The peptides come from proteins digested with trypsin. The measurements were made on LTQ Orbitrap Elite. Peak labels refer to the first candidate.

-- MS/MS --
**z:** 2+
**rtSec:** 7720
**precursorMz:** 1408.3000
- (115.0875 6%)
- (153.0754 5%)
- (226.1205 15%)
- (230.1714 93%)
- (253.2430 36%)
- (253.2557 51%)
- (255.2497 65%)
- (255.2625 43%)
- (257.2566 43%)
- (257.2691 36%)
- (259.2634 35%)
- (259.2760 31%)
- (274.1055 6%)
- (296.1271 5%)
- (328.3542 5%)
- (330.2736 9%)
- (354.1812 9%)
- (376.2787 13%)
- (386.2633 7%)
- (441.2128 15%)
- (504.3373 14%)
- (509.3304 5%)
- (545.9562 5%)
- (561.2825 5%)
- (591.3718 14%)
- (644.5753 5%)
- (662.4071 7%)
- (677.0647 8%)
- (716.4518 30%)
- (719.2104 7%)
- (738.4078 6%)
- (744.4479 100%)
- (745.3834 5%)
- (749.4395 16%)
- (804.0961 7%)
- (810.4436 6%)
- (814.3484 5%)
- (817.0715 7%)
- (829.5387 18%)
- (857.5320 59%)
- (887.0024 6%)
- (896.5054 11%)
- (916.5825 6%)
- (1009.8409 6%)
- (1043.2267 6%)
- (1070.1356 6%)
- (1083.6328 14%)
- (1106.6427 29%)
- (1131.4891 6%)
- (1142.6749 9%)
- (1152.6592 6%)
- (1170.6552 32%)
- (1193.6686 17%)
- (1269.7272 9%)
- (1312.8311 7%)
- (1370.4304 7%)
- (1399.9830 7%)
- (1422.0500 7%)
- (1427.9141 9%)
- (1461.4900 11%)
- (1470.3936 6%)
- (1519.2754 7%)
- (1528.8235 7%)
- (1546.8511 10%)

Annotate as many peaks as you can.
y1 +K(tmt) (376.28), y2 +Q (504.34), y3 +S (591.37), y4 +A (662.41), y5 +S (749.44), y6 +F (896.51), y8 +PL (1106.64), y9 +S (1193.67), y12 +PQQ (1546.85), b3 +ADS (274.11), b5 +IK(tmt) (744.45), b6 +L (857.53), b8 +PE (1083.63), b9 +S (1170.66), b10 +V (1269.73), y12-H2O (1528.82), b9-H2O (1152.66), a5 (716.45), a6 (829.54), a9 (1142.67), PQQ internal (354.18), PQQS internal (441.21), tag ion (230.17)

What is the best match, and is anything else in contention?
ADSIK(tmt)LPESVPQQSPLFSASQK(tmt), 99%

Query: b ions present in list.
b3, b5, b6, b8, b9 and b10.

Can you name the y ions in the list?
y1, y2, y3, y4, y5, y6, y8, y9 and y12.

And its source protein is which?
Vitellogenin (MGAL_10B083961, A0A8B6F3S5), residues 2232 to 2253.